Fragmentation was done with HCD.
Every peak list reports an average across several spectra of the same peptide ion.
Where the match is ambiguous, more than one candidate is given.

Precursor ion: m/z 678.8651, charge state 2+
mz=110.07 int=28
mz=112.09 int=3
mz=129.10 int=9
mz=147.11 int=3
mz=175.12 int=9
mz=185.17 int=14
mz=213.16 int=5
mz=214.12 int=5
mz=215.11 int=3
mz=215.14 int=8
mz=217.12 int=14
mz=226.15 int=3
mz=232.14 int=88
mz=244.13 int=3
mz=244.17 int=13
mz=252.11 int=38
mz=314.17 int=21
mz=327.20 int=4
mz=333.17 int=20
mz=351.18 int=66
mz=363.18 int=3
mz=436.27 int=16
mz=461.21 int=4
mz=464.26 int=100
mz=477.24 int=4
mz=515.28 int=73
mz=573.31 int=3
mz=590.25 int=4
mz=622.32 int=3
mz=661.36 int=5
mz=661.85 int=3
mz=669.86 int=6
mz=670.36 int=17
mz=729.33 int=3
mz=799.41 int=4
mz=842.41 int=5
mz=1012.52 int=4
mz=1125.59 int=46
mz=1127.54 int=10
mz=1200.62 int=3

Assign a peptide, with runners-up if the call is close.
1. IVDGLLRENDGR 0.99

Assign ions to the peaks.
R-NH3 immonium 112.09, y1 175.12, a2 185.17, b2 213.16, y2-NH3 215.11, y2 232.14, y4 461.21, y9²⁺ 515.28, y5 590.25, y11²⁺ 622.32, prec-H2O²⁺ 669.86, prec-NH3²⁺ 670.36, y6-NH3 729.33, y7-NH3 842.41, y9-NH3 1012.52, b10 1125.59, y10-NH3 1127.54

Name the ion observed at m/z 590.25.
The signal at m/z 590.25 corresponds to y5, namely the last 5 residues (ENDGR), charge 1+.

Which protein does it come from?
Uroporphyrinogen decarboxylase (hemE, P29680), residues 230 to 241.

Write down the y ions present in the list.
y1, y2, y4, y5, y9 and y11.